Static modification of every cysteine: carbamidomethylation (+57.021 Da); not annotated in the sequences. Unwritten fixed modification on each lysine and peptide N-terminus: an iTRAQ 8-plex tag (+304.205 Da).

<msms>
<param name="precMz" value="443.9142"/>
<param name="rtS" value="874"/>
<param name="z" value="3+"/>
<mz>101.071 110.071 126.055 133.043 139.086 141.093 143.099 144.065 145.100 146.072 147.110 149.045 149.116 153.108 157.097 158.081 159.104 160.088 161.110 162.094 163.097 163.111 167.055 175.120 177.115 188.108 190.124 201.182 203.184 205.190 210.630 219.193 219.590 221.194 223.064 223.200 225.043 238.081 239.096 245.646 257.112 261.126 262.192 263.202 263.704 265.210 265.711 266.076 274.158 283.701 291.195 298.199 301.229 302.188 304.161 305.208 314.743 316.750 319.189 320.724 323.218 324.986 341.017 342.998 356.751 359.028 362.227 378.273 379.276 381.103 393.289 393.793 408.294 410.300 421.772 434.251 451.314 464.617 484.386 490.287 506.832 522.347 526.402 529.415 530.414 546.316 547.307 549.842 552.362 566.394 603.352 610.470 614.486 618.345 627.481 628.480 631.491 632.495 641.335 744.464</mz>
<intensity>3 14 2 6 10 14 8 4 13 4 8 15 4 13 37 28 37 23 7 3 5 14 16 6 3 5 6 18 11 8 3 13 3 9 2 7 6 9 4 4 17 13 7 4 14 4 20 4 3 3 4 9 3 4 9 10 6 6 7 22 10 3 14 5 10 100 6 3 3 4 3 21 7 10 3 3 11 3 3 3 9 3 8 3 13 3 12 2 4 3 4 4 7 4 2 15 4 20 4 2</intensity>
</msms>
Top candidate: GQGACTK
How sure: 0.90
Mods: only the fixed ones | Share of listed intensity explained: 7% | Bonds covered: 6 of 6 | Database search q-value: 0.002 | Neutral mass: 1328.721 Da | Residues whose order the peaks leave open: none
Fragment annotation: 547.307 [b3+] | 451.314 [y1+] | 305.208 [intact tag] | 133.043 [imm. C(cam)] | 362.227 [b1+] | 552.362 [y2+] | 618.345 [b4+] | 490.287 [b2+] | 101.071 [imm. Q]

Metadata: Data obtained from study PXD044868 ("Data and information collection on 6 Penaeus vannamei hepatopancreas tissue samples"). The sample is from Penaeus vannamei. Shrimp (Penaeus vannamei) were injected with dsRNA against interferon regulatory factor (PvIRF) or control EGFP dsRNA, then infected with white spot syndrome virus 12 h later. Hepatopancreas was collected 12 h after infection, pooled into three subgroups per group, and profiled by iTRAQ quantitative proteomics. Experimental condition: material: hepatopancreas; treatment: white spot syndrome virus infection; time: 12 h post infection. The proteins underwent trypsin digestion. Run on Q Exactive HF.